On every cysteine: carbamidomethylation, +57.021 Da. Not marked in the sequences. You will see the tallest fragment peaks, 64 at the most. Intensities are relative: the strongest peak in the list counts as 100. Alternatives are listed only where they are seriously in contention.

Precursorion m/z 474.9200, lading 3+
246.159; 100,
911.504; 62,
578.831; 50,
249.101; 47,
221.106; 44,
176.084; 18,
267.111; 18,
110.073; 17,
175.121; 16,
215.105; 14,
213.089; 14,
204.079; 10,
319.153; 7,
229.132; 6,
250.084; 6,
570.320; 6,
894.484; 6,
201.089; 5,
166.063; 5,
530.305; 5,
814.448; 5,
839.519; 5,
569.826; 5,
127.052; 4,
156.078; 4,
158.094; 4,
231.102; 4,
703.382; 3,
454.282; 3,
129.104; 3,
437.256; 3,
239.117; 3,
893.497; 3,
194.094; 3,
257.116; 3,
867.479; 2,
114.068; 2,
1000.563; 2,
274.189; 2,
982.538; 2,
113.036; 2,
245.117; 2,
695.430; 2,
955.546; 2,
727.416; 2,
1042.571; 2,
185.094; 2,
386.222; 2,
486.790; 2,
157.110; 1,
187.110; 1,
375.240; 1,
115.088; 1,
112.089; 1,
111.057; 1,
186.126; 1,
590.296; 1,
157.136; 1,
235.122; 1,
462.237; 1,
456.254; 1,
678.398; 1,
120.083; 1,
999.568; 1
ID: EHPSLRLQTDAR (almost certain, 99%)
Modifications: none
Chemical formula: C59H99N21O20
Monoisotopic mass: 1421.7375 Da
Error: +0.5 ppm
Share of listed intensity explained: 54%
Organism: Homo sapiens
Neutral mass: 1421.738 Da
Order not fixed by the main ion series: E1-H2, L5-R6, T9-D10
Identified fragments: 175.121 y1, 246.159 y2, 462.237 y4, 590.296 y5, 703.382 y6, 486.790 y8++, 530.305 y9++, 578.831 y10++, 386.222 y10+++, 267.111 b2, 157.110 y1-H2O, 158.094 y1-NH3, 229.132 y2-NH3, 955.546 y8-NH3, 1042.571 y9-NH3, 569.826 y10-H2O++, 570.320 y10-NH3++, 249.101 b2-H2O, 239.117 a2, 185.094 internal-PS, 235.122 internal-HP, 454.282 internal-PSLR, 695.430 internal-PSLRLQ, 110.073 immonium H, 112.089 immonium R-NH3

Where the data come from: Origin (species): Homo sapiens. Proteolysis was carried out with trypsin. MS/MS fragmentation: HCD.